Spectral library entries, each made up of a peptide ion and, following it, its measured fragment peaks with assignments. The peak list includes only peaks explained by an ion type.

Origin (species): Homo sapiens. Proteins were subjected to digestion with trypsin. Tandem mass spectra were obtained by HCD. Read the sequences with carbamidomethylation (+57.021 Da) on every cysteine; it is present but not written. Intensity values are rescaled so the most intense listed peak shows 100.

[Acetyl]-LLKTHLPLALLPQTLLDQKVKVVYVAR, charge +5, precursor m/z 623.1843
136.08 8 immonium Y
175.12 11 y1
183.15 17 internal-LP-CO
198.12 9 internal-PQ-CO
199.18 38 internal-LL-CO
211.14 13 internal-LP
226.12 49 internal-PQ
227.17 16 internal-LL
282.18 23 internal-PLA
309.16 21 internal-PQT-H2O
318.20 11 b5^2+
327.17 18 internal-PQT
345.23 12 y3
395.26 17 internal-LPLA
397.28 8 b3
417.76 8 y7^2+
458.78 26 y8-NH3^2+
479.81 12 b8^2+
508.29 30 y4
508.35 15 internal-PLALL
515.33 45 b9^2+
571.87 27 b10^2+
595.38 27 y10^2+
607.35 29 y5
617.37 11 b5-H2O
619.70 81 y16^3+
635.39 38 b5
652.88 25 y11^2+
668.35 10 internal-PQTLLD
706.42 36 y6
709.43 60 y12^2+
720.47 11 a6
748.47 56 b6
765.97 40 y13^2+
816.49 100 y14^2+
834.52 33 y7
872.00 19 y15-NH3^2+
880.53 19 y15^2+
916.56 42 y8-NH3
920.04 12 y16-H2O^2+
920.54 26 y16-NH3^2+
929.05 94 y16^2+
933.59 28 y8
1029.64 69 b9
1061.68 12 y9
1077.64 9 y19^2+
1142.73 51 b10
1189.74 14 y10
1255.81 23 b11
Confidence in the match: 99%

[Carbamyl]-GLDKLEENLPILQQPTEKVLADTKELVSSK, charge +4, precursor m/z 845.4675
129.10 100 y1-H2O
130.09 24 y1-NH3
147.11 49 y1
183.15 66 internal-LP-CO
211.14 43 internal-LP
234.14 17 y2
242.15 39 internal-LQ
242.19 22 internal-KL
244.09 22 internal-EN
257.12 26 internal-QQ
321.18 44 y3
324.23 17 internal-LPI
452.29 23 internal-PILQ
456.24 22 internal-PTEK
528.27 17 b9^2+
533.33 21 y5
570.33 22 b5
580.34 24 internal-PILQQ
662.37 18 y6
699.37 23 b6
828.41 28 b7
872.98 91 y16^2+
891.51 27 y8
925.42 46 b8-NH3
928.02 23 y17-H2O^2+
928.51 50 y17-NH3^2+
942.45 56 b8
992.04 27 y18-H2O^2+
992.54 40 y18-NH3^2+
1001.05 16 y18^2+
1006.54 28 y9
1038.51 25 b9-NH3
1055.54 49 b9
1057.59 26 y19^2+
1077.57 33 y10
1162.65 63 y21^2+
1190.66 46 y11
1289.74 17 y12
1290.74 18 y12 isotope
1744.96 36 y16
Confidence in the match: 99%

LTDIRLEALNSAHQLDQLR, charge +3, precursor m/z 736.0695
175.12 34 y1
187.14 10 a2
215.14 16 b2
266.12 17 internal-HQ
416.26 51 y3
455.25 53 y7^2+
494.23 9 internal-HQLD
531.29 28 y4
626.35 29 y16^3+
644.37 69 y5
717.89 11 b13^2+
730.39 27 precursor-NH3^3+
754.42 13 y6-H2O
755.41 13 y6-NH3
772.43 100 y6
781.92 9 b14^2+
782.42 13 b14^2+ isotope
841.47 15 b7
895.98 9 b16^2+
909.49 53 y7
912.51 32 b8
980.53 13 y8
1067.56 15 y9
1139.64 16 b10
1181.61 11 y10
1226.68 14 b11
1269.71 41 a12
1297.71 44 b12
Confidence in the match: 99%

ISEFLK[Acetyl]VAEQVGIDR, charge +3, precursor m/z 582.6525
143.12 6 immonium K(ac)
171.11 5 internal-VA
173.13 10 a2
175.12 22 y1
201.09 7 internal-AE
201.12 5 b2
284.20 6 internal-LK[Acetyl]
290.15 18 y2
300.15 4 internal-VAE
329.14 5 internal-AEQ
380.71 9 b6^2+
430.25 5 b7^2+
459.23 7 b4-H2O
460.25 100 y4
477.24 9 b4
559.32 36 y5
590.32 10 b5
670.35 9 y6-NH3
687.38 30 y6
742.41 7 b6-H2O
760.42 17 b6
887.46 46 y8
986.52 27 y9
Confidence in the match: 98%